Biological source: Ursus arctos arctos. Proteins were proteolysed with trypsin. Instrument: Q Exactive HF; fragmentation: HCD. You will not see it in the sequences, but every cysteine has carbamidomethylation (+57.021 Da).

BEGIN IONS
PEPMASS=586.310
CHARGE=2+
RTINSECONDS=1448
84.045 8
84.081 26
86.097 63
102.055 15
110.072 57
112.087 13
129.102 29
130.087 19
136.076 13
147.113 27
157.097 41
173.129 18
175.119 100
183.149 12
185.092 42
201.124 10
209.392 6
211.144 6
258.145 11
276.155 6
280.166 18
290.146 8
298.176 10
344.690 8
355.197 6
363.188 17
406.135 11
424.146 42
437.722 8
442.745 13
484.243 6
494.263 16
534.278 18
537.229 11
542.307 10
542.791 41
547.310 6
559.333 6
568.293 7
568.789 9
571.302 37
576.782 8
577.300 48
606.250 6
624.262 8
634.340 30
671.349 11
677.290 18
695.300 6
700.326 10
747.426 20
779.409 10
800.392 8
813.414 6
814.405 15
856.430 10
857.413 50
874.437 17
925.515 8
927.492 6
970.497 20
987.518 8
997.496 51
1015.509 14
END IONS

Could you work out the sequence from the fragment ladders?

Charge 2+ and m/z 586.310 put the neutral mass of the precursor at 1170.605 Da.

y ladder as read from the C-terminus, with water plus a proton (19.018) as the base:
y1 175.119: +156.101 = R
y2 290.146: +115.027 = D
y4 559.333: +269.187 = a gap, perhaps L/I + R
y? 874.437: +315.104 = a gap, perhaps E + W
y? 987.518: +113.081 = L/I
The last y ion falls 184.09 short of MH+, which corresponds to a gap, perhaps P + S

b ladder as read from the N-terminus, with a proton (1.007) as the base:
b2 185.092: +184.085 = a gap, perhaps P + S
b3 298.176: +113.084 = L/I
b4 355.197: +57.021 = G
b5 484.243: +129.046 = E
b? 997.496: +513.253 = a gap, left open
Last b ion to whole peptide (MH+, less water): 156.11 = R

Between the cleavages of b 484.243 and y 559.333, by the precursor mass: 129.04 = E

Combined: [184.085]LGEE[269.187]DR. These steps give only the mass of each gap. L = Leu or Ile.

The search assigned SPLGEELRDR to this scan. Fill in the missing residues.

184.085 Da is SP, whose residues add up to 184.085.
269.187 Da is LR, whose residues add up to 269.185.
Whole peptide: calculated 1170.599 Da, measured 1170.605.

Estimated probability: 0.90
Interpreted peaks:
mz,ion
84.045,immonium E-H2O
86.097,immonium L/I
102.055,immonium E
112.087,immonium R-NH3
157.097,a2
175.119,y1
183.149,int. PL-CO
185.092,b2
211.144,int. PL
280.166,b3-H2O
290.146,y2
298.176,b3
344.690,y5²⁺
355.197,b4
437.722,y7²⁺
484.243,b5
494.263,y8²⁺
534.278,y9-NH3²⁺
542.307,y4-NH3
542.791,y9²⁺
559.333,y4
577.300,prec-H2O²⁺
671.349,y5-NH3
800.392,y6-NH3
856.430,y7-H2O
857.413,y7-NH3
874.437,y7
970.497,y8-NH3
987.518,y8
997.496,b9